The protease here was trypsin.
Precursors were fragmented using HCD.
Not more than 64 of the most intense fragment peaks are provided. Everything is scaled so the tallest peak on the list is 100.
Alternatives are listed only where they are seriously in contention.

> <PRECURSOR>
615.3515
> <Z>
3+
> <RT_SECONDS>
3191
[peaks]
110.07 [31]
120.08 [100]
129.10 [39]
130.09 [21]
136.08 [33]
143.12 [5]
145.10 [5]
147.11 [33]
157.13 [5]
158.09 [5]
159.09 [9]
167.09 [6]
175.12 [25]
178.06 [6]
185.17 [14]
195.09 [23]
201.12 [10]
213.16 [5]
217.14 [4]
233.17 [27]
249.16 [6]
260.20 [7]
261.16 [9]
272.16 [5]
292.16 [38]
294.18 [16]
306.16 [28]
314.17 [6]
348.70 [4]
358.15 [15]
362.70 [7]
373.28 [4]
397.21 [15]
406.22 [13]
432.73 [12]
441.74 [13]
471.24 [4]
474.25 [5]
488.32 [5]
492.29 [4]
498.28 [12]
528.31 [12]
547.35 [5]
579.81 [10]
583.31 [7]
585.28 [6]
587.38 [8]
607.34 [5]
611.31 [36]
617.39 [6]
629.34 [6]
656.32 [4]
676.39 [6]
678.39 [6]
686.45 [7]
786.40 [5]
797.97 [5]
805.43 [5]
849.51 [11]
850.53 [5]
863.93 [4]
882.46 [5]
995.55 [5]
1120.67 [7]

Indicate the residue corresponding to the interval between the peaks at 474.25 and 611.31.
The spacing comes out at 137.06. That corresponds to histidine (H), residue mass 137.06.

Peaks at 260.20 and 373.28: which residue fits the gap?
The residue matching the gap of 113.08 is leucine or isoleucine (L/I), residue mass 113.08.

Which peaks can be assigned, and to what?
{"147.11": "y1", "260.20": "y2", "373.28": "y3", "488.32": "y4", "587.38": "y5", "686.45": "y6", "849.51": "y7", "1120.67": "y10", "474.25": "b4", "611.31": "b5", "306.16": "b5(2+)", "362.70": "b6(2+)", "406.22": "b7(2+)", "882.46": "b8", "441.74": "b8(2+)", "995.55": "b9", "498.28": "b9(2+)", "579.81": "b10(2+)", "629.34": "b11(2+)", "129.10": "y1-H2O", "130.09": "y1-NH3", "397.21": "b7-H2O(2+)", "432.73": "b8-H2O(2+)", "583.31": "a5", "201.12": "int. IS", "272.16": "int. ISA", "314.17": "int. VVD", "110.07": "imm. H", "136.08": "imm. Y"}

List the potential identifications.
GRPYHISALYVVDLLK
Confidence: very strong

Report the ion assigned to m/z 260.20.
Ion y2 is the peak at m/z 260.20: the last 2 residues (LK), charge 1+.

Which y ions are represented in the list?
y1, y2, y3, y4, y5, y6, y7 and y10.

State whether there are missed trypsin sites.
There are none.